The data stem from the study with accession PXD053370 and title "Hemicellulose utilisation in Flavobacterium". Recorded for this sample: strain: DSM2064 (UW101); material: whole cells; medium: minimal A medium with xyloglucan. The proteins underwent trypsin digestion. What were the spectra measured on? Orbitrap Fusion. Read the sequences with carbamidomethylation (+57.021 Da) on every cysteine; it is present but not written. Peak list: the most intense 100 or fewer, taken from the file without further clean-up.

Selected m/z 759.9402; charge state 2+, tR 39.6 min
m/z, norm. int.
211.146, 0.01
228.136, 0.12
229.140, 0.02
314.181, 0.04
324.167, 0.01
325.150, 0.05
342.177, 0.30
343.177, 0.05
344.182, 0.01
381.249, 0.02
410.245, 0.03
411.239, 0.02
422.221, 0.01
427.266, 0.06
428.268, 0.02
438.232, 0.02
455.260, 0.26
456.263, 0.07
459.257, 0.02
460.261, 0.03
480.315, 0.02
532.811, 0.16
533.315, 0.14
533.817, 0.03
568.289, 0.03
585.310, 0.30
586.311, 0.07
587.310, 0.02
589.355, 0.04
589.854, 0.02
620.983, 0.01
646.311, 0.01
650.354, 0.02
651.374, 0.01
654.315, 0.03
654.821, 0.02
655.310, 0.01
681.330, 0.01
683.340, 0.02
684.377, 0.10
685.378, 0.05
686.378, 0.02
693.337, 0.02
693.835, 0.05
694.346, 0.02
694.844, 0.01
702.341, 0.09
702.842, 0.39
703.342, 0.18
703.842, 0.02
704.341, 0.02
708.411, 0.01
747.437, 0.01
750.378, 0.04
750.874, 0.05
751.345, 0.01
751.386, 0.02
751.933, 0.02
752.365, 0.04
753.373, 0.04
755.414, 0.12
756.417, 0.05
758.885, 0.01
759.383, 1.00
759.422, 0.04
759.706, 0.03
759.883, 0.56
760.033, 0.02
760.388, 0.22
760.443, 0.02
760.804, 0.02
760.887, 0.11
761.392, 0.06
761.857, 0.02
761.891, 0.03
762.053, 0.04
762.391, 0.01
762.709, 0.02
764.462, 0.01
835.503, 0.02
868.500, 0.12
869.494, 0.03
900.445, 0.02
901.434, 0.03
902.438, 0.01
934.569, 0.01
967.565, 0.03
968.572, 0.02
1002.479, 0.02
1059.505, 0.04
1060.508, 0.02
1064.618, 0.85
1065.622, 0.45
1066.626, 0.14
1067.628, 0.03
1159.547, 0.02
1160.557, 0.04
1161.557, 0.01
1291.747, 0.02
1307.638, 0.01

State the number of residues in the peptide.
14 residues.

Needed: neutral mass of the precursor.
The neutral mass is 1517.866 Da, from (m/z − 1.00728) × 2.

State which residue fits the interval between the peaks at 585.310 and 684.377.
The residue matching the gap of 99.067 is valine (V), residue mass 99.068.

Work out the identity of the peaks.
228.14 = b2; 229.14 = b2 13C; 314.18 = a3; 324.17 = b3-H2O; 325.15 = b3-NH3; 342.18 = b3; 343.18 = b3 13C; 344.18 = b3 13C2; 381.25 = int(PVLA); 427.27 = a4; 428.27 = a4 13C; 438.23 = b4-NH3; 455.26 = b4; 456.26 = b4 13C; 480.32 = int(PVLAV); 532.81 = y10²⁺; 533.32 = y10²⁺ 13C; 533.82 = y10²⁺ 13C2; 568.29 = y5-NH3; 585.31 = y5; 586.31 = y5 13C; 587.31 = y5 13C2; 589.36 = y11²⁺; 589.85 = y11²⁺ 13C; 651.37 = b6; 684.38 = y6; 685.38 = y6 13C; 686.38 = y6 13C2; 747.44 = b7-NH3; 755.41 = y7; 756.42 = y7 13C; 764.46 = b7; 835.50 = b8; 868.50 = y8; 934.57 = b9; 967.57 = y9; 968.57 = y9 13C; 1064.62 = y10; 1065.62 = y10 13C; 1066.63 = y10 13C2; 1067.63 = y10 13C3; 1291.75 = y12

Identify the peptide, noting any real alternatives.
NLNIPVLAVPQNAR, 99%

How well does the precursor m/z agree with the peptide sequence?
Using the theoretical m/z of 759.9412, one obtains an error of -1.3 ppm.